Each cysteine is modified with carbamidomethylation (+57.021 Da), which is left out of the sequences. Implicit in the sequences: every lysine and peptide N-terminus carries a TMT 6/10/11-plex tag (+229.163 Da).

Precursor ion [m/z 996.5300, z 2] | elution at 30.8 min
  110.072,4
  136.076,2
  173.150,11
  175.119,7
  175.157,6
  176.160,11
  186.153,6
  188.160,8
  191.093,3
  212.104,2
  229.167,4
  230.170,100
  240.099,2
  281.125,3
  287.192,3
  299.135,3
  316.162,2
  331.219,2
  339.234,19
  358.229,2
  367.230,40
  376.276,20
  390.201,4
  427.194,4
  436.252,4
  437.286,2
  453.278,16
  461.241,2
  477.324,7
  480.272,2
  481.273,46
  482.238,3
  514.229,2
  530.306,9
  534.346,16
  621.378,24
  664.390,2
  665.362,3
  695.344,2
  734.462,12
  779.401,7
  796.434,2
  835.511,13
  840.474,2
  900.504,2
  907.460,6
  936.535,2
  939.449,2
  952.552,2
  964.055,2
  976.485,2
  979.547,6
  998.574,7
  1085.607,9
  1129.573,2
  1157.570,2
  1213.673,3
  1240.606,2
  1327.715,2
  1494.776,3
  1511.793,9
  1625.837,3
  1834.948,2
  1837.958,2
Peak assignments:
y1+ +K: 376.276
y2+ +T: 477.324
y3+ +G: 534.346
y4+ +S: 621.378
y5+ +L: 734.462
y6+ +T: 835.511
y7+ +Y: 998.574
y8+ +S: 1085.607
y9+ +Q: 1213.673
y10+ +N: 1327.715
y12+ +PS: 1511.793
y13+ +N: 1625.837
b1+ +H: 367.230
b2+ +N: 481.273
b4+ +PS: 665.362
b5+ +N: 779.401
b6+ +Q: 907.460
y12-NH3+: 1494.776
b7-H2O+: 976.485
a1+: 339.234
a2+: 453.278
int. NP: 212.104
int. NPS-H2O: 281.125
int. NPS: 299.135
int. PSNQ: 427.194
int. PSNQS: 514.229
imm H: 110.072
imm Y: 136.076
whole tag: 230.170
Shortlist:
  HNPSNQSYTLSGTK | highly likely
Chemical formula: C80[13C]8H140N22[15N]2O28
Bonds covered: 12 of 13
Source protein: Glutaryl-CoA dehydrogenase, mitochondrial (Gcdh, Q60759)
Protein positions: 197-210
Species: Mus musculus
Precursor neutral mass: 1991.045 Da
Order taken from the database: P3-S4

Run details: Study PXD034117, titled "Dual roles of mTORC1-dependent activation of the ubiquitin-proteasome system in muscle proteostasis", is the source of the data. The sample analysed here came from Mus musculus. Experimental condition: material: skeletal muscle. The protease here was trypsin. Spectrometer: Q Exactive HF.